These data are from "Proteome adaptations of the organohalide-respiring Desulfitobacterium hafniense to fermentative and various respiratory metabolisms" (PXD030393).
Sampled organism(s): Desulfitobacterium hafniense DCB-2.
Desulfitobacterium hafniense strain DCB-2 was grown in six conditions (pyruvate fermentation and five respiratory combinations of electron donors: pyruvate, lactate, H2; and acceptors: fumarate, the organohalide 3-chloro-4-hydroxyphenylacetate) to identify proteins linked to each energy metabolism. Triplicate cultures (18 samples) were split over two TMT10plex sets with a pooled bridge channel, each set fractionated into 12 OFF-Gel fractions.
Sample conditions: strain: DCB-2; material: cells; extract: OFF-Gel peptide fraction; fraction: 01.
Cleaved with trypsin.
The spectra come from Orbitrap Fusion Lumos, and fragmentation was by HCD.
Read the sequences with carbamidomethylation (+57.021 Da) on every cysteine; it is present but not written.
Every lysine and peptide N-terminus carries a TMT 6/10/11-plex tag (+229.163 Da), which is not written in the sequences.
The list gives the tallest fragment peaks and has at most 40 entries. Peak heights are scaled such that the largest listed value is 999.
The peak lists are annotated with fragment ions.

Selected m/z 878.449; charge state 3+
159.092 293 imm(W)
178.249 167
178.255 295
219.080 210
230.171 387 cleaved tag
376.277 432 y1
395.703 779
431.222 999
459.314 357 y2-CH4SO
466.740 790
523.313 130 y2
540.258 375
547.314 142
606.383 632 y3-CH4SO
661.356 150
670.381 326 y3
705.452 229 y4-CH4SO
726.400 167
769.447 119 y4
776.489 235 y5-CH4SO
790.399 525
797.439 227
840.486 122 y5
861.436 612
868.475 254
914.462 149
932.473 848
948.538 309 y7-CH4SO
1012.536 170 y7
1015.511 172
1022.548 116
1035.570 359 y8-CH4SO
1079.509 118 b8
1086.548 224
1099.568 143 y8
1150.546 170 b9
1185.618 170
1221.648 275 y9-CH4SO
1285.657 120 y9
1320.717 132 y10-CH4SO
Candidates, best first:
#1 MIGNEAAM[Dioxidation]AVVWSGDAVFM[Oxidation]K | 0.50
#2 M[Dioxidation]IGNEAAMAVVWSGDAVFM[Oxidation]K | 0.35
Protein: Extracellular solute-binding protein family 1 (Dhaf_2583, B8FVA1); Taxon: Desulfitobacterium hafniense; Neutral mass: 2632.325 Da